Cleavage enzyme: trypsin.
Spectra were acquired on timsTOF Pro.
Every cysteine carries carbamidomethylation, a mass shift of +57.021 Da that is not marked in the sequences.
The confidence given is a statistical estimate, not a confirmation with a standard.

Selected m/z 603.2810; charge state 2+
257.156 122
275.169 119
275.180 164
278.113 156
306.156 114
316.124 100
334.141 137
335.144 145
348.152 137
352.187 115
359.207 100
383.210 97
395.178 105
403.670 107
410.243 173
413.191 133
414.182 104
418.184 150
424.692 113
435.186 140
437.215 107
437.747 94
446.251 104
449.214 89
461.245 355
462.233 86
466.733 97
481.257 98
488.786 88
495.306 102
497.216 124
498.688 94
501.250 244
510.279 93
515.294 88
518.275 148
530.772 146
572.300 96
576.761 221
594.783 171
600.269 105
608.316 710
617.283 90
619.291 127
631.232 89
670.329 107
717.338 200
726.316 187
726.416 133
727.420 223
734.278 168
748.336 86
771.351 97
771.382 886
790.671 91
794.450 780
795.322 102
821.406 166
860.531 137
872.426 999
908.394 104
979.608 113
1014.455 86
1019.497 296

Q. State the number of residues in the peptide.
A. Length: 9 residues.

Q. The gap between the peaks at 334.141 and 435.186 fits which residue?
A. The observed gap, 101.045, agrees with the residue mass of threonine (T), 101.048.

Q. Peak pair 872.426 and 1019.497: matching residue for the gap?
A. The match is phenylalanine (F): gap 147.071, residue mass 147.068.

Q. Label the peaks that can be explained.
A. y2 +QK at 275.169, y3 +W at 461.245, y4 +F at 608.316, y5 +Y at 771.382, y6 +T at 872.426, y7 +F at 1019.497, b3 +DAF at 334.141, b4 +T at 435.186, y7-H2O++ at 501.250, b3-H2O at 316.124, p-NH3++ at 594.783, int YFW at 497.216

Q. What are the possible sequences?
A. DAFTYFWQK
Estimated probability: 0.99
Alternative assignments: n/a

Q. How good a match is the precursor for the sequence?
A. Error in ppm: -6.5 (calculated m/z 603.2849).

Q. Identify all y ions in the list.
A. y2, y3, y4, y5, y6 and y7.

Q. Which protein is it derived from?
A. N-glycosylation protein EOS1 (EOS1, P53938), residues 88 to 96.